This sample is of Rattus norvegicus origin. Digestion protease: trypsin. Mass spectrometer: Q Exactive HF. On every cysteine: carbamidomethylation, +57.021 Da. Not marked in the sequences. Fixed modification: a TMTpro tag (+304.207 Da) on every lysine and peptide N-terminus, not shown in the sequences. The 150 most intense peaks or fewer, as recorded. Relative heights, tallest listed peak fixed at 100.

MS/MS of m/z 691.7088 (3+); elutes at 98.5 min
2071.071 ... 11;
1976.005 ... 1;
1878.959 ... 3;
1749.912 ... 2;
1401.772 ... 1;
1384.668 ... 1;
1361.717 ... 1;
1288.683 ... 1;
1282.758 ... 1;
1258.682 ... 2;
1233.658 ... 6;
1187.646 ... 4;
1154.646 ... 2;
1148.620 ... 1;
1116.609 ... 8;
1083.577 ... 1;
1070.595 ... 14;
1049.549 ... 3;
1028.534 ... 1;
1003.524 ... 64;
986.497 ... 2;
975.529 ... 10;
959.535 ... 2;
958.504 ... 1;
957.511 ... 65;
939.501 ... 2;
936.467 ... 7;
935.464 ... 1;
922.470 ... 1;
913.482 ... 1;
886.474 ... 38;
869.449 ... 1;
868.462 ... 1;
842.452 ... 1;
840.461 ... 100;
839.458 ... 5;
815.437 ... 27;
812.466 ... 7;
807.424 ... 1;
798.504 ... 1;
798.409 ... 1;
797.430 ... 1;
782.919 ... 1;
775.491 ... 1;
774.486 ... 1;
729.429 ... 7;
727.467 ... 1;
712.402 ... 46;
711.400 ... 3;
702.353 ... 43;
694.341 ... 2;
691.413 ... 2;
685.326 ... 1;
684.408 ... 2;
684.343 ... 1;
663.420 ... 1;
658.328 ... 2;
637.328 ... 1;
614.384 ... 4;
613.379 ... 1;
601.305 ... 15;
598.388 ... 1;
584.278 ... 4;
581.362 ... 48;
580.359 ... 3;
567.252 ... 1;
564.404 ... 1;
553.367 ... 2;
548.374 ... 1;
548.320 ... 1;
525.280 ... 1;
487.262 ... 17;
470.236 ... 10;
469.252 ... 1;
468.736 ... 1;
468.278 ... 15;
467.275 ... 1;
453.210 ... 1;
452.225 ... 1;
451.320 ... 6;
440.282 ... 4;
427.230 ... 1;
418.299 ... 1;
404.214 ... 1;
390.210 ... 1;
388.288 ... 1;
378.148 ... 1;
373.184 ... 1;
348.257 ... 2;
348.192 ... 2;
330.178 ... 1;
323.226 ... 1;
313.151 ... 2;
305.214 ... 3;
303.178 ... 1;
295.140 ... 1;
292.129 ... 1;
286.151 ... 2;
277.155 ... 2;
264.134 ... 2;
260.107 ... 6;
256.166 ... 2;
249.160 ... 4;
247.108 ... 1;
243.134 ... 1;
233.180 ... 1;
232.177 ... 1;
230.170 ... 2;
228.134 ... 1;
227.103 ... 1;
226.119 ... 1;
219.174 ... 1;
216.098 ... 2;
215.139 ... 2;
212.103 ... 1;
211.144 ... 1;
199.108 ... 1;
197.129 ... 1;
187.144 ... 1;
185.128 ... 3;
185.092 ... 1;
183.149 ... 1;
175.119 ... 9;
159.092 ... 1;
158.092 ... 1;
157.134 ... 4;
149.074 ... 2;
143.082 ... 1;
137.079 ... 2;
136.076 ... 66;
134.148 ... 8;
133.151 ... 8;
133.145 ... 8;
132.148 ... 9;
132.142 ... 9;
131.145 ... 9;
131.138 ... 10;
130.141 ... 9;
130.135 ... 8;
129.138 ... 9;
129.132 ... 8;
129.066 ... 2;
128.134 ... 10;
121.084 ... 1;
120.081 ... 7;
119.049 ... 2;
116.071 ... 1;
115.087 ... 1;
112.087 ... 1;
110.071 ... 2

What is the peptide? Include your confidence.
YIMQYIAAITNPSQR (0.99)

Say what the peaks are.
y1 at 175.119, y2 at 303.178, y3 at 390.210, y4 at 487.262, y5 at 601.305, y6 at 702.353, y7 at 815.437, y8 at 886.474, y9 at 957.511, y10 at 1070.595, y11 at 1233.658, y12 at 1361.717, b1 at 468.278, b2 at 581.362, b3 at 712.402, b4 at 840.461, b5 at 1003.524, b6 at 1116.609, b7 at 1187.646, b8 at 1258.682, y1-NH3 at 158.092, y2-NH3 at 286.151, y3-NH3 at 373.184, y4-H2O at 469.252, y4-NH3 at 470.236, y5-NH3 at 584.278, y6-H2O at 684.343, y6-NH3 at 685.326, y7-H2O at 797.430, y7-NH3 at 798.409, y8-H2O at 868.462, y8-NH3 at 869.449, y9-H2O at 939.501, b5-NH3 at 986.497, a1 at 440.282, a2 at 553.367, a3 at 684.408, a4 at 812.466, a5 at 975.529, internal-AA-CO at 115.087, internal-AA at 143.082, internal-IA-CO at 157.134, internal-PS at 185.092, internal-IA at 185.128, internal-IT-CO at 187.144, internal-IT-H2O at 197.129, internal-NP at 212.103, internal-IT at 215.139, internal-TN at 216.098, internal-YI-CO at 249.160, internal-IAA at 256.166, internal-MQ at 260.107, internal-QY-CO at 264.134, internal-YI at 277.155, internal-QY at 292.129, internal-TNP-H2O at 295.140, internal-TNP at 313.151, internal-YIA at 348.192, imm. R-NH3 at 112.087, imm. Y at 136.076, whole tag at 305.214, tag reporter at 128.134, tag reporter at 129.132, tag reporter at 129.138, tag reporter at 130.135, tag reporter at 130.141, tag reporter at 131.138, tag reporter at 131.145, tag reporter at 132.142, tag reporter at 132.148, tag reporter at 133.145, tag reporter at 133.151, tag reporter at 134.148, imm. Y isotope at 137.079
Probable second peptide in the scan: EEMLEIVQAIYK, 3+, precursor 692.06. Ions: y1 at 451.320, y2 at 614.384, b3 at 694.341, y3 at 727.467, y4 at 798.504, b4 at 807.424, b5 at 936.467, b6 at 1049.549, b7 at 1148.620